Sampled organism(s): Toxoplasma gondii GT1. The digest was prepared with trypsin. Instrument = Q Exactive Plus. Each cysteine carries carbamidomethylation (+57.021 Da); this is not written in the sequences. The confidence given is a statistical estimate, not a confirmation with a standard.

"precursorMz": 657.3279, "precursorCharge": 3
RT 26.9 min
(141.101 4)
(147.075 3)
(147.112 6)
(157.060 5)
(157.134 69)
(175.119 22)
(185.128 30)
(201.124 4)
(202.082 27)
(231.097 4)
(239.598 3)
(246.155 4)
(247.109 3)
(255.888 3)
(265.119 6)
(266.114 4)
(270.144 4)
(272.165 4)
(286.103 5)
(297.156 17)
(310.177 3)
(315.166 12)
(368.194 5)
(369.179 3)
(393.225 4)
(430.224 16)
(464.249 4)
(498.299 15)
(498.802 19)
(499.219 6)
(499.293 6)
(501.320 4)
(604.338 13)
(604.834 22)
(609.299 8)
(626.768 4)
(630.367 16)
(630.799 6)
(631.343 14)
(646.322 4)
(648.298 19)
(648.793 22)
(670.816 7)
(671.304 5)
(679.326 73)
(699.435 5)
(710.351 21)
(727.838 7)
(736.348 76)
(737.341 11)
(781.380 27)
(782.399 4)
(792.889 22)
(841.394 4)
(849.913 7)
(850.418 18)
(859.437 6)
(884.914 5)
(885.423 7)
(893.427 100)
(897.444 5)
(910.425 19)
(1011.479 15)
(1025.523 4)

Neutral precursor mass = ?
By the relation M = (m/z − 1.00728) × 3, M is 1968.962 Da.

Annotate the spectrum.
y1 175.119
y5 630.367
y7 859.437
y7++ 430.224
y11++ 630.799
y12++ 679.326
y13++ 736.348
y14++ 792.889
y15++ 849.913
y16++ 893.427
b2 185.128
b5 499.293
y12-NH3++ 670.816
y13-NH3++ 727.838
y15-NH3++ 841.394
y16-NH3++ 884.914
b4-H2O 368.194
b4-NH3 369.179
a2 157.134
internal-IS 201.124
internal-SN 202.082
internal-PAQ 297.156
internal-ISN 315.166
y16-NH3++ M+1 885.423

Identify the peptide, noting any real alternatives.
1) AISNINPAQSDNDEAVRR 0.99

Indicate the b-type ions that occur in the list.
b2 and b5.